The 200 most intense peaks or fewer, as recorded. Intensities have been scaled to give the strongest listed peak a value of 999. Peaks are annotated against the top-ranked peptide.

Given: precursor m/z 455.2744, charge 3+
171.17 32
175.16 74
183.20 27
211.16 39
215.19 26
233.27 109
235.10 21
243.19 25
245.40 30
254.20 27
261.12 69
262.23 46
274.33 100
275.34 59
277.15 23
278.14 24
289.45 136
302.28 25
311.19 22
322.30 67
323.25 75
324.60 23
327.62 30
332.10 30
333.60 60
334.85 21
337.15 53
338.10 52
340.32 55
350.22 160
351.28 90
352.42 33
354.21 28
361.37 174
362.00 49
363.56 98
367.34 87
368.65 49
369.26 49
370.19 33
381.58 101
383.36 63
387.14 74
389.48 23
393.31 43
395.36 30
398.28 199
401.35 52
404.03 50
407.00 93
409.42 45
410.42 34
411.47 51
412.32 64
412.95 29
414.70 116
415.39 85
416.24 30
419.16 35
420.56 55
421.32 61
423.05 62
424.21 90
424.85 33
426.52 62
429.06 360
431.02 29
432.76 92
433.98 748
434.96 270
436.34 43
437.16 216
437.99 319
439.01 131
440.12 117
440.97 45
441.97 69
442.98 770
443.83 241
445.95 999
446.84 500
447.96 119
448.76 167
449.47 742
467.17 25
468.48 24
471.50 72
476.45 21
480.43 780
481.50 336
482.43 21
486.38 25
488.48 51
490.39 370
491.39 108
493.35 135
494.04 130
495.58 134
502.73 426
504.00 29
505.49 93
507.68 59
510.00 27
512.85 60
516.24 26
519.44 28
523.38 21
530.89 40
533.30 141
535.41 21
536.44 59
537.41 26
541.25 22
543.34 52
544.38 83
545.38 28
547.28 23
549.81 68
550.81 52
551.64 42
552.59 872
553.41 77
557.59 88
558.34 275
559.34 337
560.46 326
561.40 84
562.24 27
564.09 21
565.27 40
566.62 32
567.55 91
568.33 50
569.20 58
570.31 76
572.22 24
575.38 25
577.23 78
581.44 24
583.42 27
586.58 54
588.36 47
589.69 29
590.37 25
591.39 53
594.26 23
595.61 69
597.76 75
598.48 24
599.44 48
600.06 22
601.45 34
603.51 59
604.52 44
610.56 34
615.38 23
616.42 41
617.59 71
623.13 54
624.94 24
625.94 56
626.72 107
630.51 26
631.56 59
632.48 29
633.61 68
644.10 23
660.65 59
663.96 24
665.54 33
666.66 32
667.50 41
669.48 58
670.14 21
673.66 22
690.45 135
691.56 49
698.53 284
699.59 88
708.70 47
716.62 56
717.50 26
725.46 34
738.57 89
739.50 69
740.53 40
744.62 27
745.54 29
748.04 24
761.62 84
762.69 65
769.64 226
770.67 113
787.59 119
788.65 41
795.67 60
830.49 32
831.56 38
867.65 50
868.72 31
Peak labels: 361.37 [y_3 +VSR]; 490.39 [y_4 +E]; 690.45 [y_6 +SI]; 787.59 [y_7 +P]; 442.98 [y_8²⁺ +P]; 367.34 [b_3 +RPL]; 480.43 [b_4 +L]; 289.45 [b_5²⁺ +P]; 761.62 [b_7 +PS]; 381.58 [b_7²⁺]; 437.99 [b_8²⁺ +I]; 502.73 [b_9²⁺ +E]; 350.22 [b_3-NH3]; 429.06 [b_8-H2O²⁺]; 449.47 [precursor-H2O³⁺]; 481.50 [b_4+i]; 491.39 [y_4+i]; 691.56 [y_6+i]; 788.65 [y_7+i]
What it could be:
- RPLLPPSIEVSR	0.99
Share of listed intensity explained: 27%
Backbone bonds with an ion: 7 of 11
Order not shown by the fragments: R1-L3, V10-R12

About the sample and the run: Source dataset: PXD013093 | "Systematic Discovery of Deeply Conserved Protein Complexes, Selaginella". Organism of origin: Selaginella moellendorffii. Sample conditions: run type: fraction series; material: green tissue; extract: native protein extract, size exclusion chromatography; fraction: SEC fraction 12. Digest: trypsin. Analysis was carried out on Orbitrap Fusion Lumos. Fragment masses are of low resolution, good to about 0.5 m/z.